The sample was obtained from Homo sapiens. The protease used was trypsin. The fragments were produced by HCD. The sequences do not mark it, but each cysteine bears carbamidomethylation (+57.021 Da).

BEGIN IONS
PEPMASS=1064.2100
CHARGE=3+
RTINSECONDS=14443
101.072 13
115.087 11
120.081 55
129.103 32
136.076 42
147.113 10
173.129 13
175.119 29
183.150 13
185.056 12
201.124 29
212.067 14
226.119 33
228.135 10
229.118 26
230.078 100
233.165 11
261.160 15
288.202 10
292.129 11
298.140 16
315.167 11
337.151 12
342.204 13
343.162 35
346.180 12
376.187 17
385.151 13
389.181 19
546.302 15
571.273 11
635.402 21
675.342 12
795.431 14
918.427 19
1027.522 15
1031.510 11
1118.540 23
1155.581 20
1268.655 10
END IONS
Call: DNIIDLFLYQPQYLNAIQTMCPHILR picked at isotope +1
Posterior probability: 0.40
Alternative assignments: DNIIDLFLYQPQYLN[+0.9840]AIQTMCPHILR (0.20); DNIIDLFLYQPQ[+0.9840]YLNAIQTMCPHILR (0.15); DNIIDLFLYQ[+0.9840]PQYLNAIQTMCPHILR (0.15)
Species: Homo sapiens
Neutral mass: 3189.608 Da (M+1 peak)
Annotation (first sequence): 175.12 y1, 288.20 y2, 635.40 y5, 795.43 y6, 1027.52 y8, 1155.58 y9, 1268.66 y10, 230.08 b2, 343.16 b3, 571.27 b5, 212.07 b2-H2O, 315.17 a3, 201.12 int ID-CO, 226.12 int QP, 228.14 int NI, 229.12 int ID, 233.17 int LF-CO, 261.16 int LF, 292.13 int YQ, 342.20 int IID, 376.19 int DLF, 389.18 int YQP, 101.07 Imm-Q, 120.08 Imm-F, 136.08 Imm-Y